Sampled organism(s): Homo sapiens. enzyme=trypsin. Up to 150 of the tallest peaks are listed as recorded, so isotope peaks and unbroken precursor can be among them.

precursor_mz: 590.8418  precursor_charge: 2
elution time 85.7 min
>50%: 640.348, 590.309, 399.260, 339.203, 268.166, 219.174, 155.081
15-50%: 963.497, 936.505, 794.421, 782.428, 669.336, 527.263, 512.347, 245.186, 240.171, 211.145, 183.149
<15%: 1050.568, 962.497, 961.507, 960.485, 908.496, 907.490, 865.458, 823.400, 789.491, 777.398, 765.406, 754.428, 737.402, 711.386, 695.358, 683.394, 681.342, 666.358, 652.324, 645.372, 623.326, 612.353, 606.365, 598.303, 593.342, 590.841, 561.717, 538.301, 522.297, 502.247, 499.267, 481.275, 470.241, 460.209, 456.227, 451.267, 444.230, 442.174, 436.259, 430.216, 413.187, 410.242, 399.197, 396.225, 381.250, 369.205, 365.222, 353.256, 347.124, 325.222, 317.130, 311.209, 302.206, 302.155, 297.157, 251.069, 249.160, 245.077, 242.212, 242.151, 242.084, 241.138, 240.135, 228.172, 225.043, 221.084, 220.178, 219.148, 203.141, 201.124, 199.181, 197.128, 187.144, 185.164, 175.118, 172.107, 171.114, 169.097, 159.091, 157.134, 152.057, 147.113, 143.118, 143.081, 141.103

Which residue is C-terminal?
Leucine or isoleucine, symbol L/I.

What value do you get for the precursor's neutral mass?
A neutral mass of 1179.669 Da follows from (m/z − 1.00728) × 2.

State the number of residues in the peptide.
12 residues long.

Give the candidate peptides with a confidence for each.
AAPLQGMLPGLL (confidence 99%)

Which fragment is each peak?
b2 (143.081), b3 (240.135), b3 isotope (241.138), y2 (245.186), internal LPG (268.166), internal GML (302.155), y3 (302.206), internal QGM (317.130), internal PLQ (339.203), y4-H2O (381.250), internal PLQG (396.225), y4 (399.260), internal APLQ (410.242), internal LQGM (430.216), b5 (481.275), y5 (512.347), internal PLQGM (527.263), b6 (538.301), precursor^2+ (590.841), internal PLQGML (640.348), b7-NH3 (652.324), b7 (669.336), a8 (754.428), b8-NH3 (765.406), b8 (782.428), b10 (936.505)